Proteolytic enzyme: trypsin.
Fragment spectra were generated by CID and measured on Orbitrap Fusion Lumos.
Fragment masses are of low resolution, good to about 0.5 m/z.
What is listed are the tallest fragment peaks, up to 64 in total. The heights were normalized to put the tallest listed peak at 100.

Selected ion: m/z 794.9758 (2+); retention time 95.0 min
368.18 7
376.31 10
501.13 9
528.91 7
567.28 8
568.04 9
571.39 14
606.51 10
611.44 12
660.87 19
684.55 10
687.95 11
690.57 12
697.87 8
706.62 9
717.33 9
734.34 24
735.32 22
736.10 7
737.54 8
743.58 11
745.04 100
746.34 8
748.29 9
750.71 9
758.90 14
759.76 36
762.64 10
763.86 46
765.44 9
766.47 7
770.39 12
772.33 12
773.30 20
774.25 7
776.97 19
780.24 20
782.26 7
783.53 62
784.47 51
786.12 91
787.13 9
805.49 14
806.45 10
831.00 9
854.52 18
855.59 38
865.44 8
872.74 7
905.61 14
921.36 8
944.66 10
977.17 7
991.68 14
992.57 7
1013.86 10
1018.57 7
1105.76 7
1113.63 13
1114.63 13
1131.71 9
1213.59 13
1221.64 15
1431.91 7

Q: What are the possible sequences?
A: [TMT6plex]-EVLINGQMVK[TMT6plex]
Assignment confidence: very strong, 99%

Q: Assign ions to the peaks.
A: prec-H2O++ 786.12 | b6 855.59 | y4 734.34 | b3 571.39 | y6 905.61 | b9 1213.59 | b4 684.55 | y1 376.31 | y3 606.51 | y8 1131.71 | y7 1018.57

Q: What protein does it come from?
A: Palmitoyltransferase ZDHHC18 (ZDHHC18, Q9NUE0), residues 181 to 190.

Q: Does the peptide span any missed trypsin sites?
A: No site was missed.

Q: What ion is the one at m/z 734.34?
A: The signal at m/z 734.34 is annotated y4: the last 4 residues (QMVK), charge 1+.

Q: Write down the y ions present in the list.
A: y1, y3, y4, y6, y7 and y8.